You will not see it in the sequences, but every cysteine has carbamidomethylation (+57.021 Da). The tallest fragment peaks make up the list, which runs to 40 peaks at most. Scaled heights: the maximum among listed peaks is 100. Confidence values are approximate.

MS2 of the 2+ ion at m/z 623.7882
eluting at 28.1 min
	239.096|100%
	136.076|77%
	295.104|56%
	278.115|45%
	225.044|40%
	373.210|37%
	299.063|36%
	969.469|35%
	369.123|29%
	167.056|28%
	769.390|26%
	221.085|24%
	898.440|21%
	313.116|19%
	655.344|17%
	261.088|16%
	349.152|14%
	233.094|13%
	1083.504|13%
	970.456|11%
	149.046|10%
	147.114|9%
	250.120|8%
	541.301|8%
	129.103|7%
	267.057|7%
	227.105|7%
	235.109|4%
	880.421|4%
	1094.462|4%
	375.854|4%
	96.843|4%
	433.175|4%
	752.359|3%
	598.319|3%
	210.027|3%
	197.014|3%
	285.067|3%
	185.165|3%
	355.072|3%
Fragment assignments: 129.10 -> y1-H2O, 136.08 -> immonium Y, 147.11 -> y1, 227.11 -> int(PE), 250.12 -> a2, 261.09 -> b2-NH3, 278.12 -> b2, 349.15 -> b3, 373.21 -> y3, 541.30 -> y5, 598.32 -> y6, 655.34 -> y7, 752.36 -> y8-NH3, 769.39 -> y8, 880.42 -> y9-H2O, 969.47 -> y10, 1083.50 -> y11
Top hit: YNAENGGPAPEK
Assignment confidence: firm, 99%
Modified residues: none; Calculated monoisotopic mass: 1245.5626 Da; Mass error: -0.6 ppm; Share of listed intensity explained: 44%; Cleavages seen: 9 of 11; Precursor neutral mass: 1245.562 Da

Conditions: The proteins were cleaved with trypsin. Instrument of acquisition: Q Exactive.